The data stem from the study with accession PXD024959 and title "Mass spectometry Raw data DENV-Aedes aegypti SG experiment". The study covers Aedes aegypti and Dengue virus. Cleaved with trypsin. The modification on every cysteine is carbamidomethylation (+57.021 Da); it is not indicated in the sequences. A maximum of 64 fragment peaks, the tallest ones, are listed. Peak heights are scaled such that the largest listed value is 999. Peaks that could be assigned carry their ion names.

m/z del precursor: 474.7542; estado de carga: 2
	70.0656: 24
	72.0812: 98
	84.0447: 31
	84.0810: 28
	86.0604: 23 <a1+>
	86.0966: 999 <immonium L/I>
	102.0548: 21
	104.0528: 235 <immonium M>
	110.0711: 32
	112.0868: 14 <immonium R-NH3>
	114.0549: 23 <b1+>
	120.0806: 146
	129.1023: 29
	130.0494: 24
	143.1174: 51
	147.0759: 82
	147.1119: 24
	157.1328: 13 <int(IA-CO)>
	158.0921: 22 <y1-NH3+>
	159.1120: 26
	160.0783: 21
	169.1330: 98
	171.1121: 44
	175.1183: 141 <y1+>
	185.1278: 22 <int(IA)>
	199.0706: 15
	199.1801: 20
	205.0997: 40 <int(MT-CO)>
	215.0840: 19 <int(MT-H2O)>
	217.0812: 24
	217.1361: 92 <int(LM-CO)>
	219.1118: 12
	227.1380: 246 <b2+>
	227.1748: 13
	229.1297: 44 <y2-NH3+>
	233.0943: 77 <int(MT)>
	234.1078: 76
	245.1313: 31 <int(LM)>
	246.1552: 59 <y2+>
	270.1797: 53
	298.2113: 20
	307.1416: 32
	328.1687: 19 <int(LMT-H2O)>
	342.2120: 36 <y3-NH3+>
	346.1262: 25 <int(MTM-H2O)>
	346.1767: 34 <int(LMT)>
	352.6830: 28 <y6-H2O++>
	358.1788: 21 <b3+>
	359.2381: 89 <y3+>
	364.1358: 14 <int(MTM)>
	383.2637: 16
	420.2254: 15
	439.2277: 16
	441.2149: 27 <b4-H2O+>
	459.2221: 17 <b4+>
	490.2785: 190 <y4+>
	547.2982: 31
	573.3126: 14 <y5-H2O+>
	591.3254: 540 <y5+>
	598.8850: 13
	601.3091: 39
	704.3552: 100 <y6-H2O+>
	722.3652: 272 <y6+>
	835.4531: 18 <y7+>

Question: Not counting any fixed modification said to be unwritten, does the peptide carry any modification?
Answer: Yes, the peptide has acetylation on the N-terminus.

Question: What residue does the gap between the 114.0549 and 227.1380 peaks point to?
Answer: For a gap of 113.0831, the match is leucine or isoleucine (L/I), with residue mass 113.0841.

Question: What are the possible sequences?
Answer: (ac)-ALMTMIAR (very high, 99%)

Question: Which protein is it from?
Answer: AAEL012875-PA (AaeL_AAEL012875, Q16KT5, Aedes aegypti), residues 2 to 9.

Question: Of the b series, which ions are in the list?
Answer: b1, b2, b3 and b4.

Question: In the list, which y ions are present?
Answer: y1, y2, y3, y4, y5, y6 and y7.